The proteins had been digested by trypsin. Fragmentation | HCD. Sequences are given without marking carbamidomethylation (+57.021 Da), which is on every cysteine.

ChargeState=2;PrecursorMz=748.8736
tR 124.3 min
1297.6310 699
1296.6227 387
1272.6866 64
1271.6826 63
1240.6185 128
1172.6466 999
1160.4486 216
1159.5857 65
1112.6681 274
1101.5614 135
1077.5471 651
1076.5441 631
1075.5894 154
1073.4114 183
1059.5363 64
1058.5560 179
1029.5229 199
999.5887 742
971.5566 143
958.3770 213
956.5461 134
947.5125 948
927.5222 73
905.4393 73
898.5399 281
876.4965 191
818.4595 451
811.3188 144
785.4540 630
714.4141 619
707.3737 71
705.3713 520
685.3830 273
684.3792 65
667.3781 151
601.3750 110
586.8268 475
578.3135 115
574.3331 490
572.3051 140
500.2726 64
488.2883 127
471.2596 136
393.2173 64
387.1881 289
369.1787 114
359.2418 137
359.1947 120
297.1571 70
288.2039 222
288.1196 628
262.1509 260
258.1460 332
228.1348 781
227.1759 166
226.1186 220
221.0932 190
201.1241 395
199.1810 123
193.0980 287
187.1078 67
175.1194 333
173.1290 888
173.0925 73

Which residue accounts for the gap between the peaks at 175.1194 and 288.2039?
It works out to 113.0845, which fits leucine or isoleucine (L/I) (residue mass 113.0841).

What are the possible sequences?
1. SLGYEELMSQALR, confident, 99%

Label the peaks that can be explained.
  173.1290 a2
  1077.5471 y9 M+1
  1076.5441 y9
  705.3713 y6
  574.3331 y5
  818.4595 y7
  201.1241 b2
  1296.6227 y11
  175.1194 y1
  258.1460 b3
  288.2039 y2
  359.2418 y3

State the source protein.
Uncharacterized protein (B9G79_03775, A0A1Z3N5J8, Bdellovibrio bacteriovorus), residues 190 to 202.

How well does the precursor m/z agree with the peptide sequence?
With a calculated m/z of 748.8743, the error comes to -1.0 ppm.

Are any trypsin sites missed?
It has none.

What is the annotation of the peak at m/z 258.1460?
At m/z 258.1460 the ion is b3, which denotes the first 3 residues (SLG), charge 1+.